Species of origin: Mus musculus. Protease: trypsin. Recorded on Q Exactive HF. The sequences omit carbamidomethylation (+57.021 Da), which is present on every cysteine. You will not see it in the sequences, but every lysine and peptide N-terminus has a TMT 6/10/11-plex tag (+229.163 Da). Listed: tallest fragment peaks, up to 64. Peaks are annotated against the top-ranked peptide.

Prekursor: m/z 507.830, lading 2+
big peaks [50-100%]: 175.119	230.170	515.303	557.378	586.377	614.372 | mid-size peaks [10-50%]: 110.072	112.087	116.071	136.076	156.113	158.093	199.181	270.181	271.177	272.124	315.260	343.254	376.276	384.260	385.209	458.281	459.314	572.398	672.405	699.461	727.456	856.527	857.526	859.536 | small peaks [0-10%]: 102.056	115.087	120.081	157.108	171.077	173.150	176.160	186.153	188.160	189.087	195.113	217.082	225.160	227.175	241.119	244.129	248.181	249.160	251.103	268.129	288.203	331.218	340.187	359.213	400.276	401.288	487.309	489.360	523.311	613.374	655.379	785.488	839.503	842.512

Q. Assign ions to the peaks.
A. 175.119 = y1, 288.203 = y2, 401.288 = y3, 557.378 = y5, 672.405 = y6, 343.254 = b1, 458.281 = b2, 515.303 = b3, 614.372 = b4, 727.456 = b5, 157.108 = y1-18, 158.093 = y1-17, 271.177 = y2-17, 384.260 = y3-17, 655.379 = y6-17, 315.260 = a1, 487.309 = a3, 586.377 = a4, 699.461 = a5, 199.181 = internal-LI-28, 227.175 = internal-LI, 270.181 = internal-GVL, 272.124 = internal-DGV, 385.209 = internal-DGVL, 112.087 = Imm-R-17, 230.170 = cleaved tag

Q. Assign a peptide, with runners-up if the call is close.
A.
1) IDGVLIR | probable, 90%
2) LDGVILR | outside chance, 10%
Leucine and isoleucine cannot be told apart here.

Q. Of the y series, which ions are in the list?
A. y1, y2, y3, y5 and y6.

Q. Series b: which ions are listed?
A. b1, b2, b3, b4 and b5.

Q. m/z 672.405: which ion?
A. m/z 672.405 represents y6, namely the last 6 residues (DGVLIR), charge 1+.